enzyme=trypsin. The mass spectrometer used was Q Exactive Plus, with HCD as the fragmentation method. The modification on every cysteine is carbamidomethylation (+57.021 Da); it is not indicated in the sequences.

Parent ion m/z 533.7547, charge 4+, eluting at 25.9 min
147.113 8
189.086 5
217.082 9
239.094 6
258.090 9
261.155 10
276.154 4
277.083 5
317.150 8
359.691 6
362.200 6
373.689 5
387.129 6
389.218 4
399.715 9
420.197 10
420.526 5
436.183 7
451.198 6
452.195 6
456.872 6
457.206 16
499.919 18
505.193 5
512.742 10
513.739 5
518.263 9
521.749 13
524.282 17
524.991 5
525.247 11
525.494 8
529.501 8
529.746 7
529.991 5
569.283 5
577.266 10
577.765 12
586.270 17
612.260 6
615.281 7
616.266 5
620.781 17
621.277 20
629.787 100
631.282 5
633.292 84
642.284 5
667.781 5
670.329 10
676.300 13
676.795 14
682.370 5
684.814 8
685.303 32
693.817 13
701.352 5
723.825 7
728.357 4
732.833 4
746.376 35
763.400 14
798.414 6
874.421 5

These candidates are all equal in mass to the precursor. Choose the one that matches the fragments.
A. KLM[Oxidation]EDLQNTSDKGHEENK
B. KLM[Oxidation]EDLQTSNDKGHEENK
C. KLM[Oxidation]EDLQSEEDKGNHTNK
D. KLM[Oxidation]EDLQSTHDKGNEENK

C, sequence KLM[Oxidation]EDLQSEEDKGNHTNK.

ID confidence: secure, 99%
Ions assigned:
- y11++, 629.79
- b5+, 633.29
- b6+, 746.38
- y12-NH3++, 685.30
- y11-NH3++, 621.28
- y11-H2O++, 620.78
- y10++, 586.27
- y12++, 693.82
- y9++, 521.75
- y10-NH3++, 577.77
- y11+++, 420.20
- y10-H2O++, 577.27
- y6+, 670.33
- y9-H2O++, 512.74
- y2+, 261.16
- b4+, 518.26
- y7++, 399.72
- internal SE, 217.08
- parent-NH3++++, 529.50
- b5++, 317.15
- y1+, 147.11
- y12-H2O++, 684.81
- b5-H2O+, 615.28
- y3+, 362.20
- y7+, 798.41
- b7+, 874.42
- b11++, 667.78
- b5-NH3+, 616.27
- internal SE-CO, 189.09
- internal LM[Oxidation]ED, 505.19
- b6++, 373.69
- internal M[Oxidation]E, 277.08
- b3+, 389.22
- b6-H2O+, 728.36